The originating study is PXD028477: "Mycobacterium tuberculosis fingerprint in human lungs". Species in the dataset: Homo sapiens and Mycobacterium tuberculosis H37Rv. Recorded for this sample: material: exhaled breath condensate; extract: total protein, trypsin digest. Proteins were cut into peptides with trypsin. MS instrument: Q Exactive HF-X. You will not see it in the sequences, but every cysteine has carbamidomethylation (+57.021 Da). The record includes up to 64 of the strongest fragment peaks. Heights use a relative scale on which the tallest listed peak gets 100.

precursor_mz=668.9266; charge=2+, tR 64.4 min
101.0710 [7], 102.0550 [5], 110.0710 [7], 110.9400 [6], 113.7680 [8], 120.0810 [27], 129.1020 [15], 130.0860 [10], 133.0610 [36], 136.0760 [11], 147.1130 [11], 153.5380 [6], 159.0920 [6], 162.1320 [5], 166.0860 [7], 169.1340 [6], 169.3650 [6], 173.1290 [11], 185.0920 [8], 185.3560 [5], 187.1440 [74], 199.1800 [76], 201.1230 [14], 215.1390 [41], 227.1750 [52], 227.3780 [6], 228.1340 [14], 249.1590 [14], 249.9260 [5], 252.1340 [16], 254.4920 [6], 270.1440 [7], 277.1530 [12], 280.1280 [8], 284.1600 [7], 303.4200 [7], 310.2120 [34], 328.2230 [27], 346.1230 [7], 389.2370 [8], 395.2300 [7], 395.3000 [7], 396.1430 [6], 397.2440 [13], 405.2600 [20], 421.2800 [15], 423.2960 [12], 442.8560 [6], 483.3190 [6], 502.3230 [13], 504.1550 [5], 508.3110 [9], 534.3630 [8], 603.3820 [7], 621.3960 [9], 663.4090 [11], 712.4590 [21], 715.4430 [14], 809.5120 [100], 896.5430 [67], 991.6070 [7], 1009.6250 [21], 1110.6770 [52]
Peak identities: 102.0550 is Imm-E, 129.1020 is y1-H2O, 130.0860 is y1-NH3, 147.1130 is y1, 173.1290 is internal LS-CO, 185.0920 is internal SP, 187.1440 is internal LT-CO, 199.1800 is a2, 201.1230 is internal LS, 215.1390 is internal LT, 227.1750 is b2, 310.2120 is b3-H2O, 328.2230 is b3, 389.2370 is y3, 395.2300 is internal LSPP, 405.2600 is y7++, 421.2800 is internal PPIL, 423.2960 is b4-H2O, 502.3230 is y4, 534.3630 is internal PPILL, 603.3820 is y11-H2O++, 663.4090 is internal PPILLE, 712.4590 is y6, 809.5120 is y7, 896.5430 is y8, 1009.6250 is y9, 1110.6770 is y10
ID: ILTLSPPILLEK
Assignment confidence: 99%
Modified residues: none
Monoisotopic mass: 1335.8377 Da
Precursor mass error: +0.7 ppm
Cleavages seen: 8 of 11
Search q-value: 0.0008
Protein match: Possible iron-regulated short-chain dehydrogenase/reductase (Rv3224, O05842)
Protein's organism: Mycobacterium tuberculosis
Peptide ends: one end was not made by the enzyme
Stretches of unproven order: P7-I8, L10-E11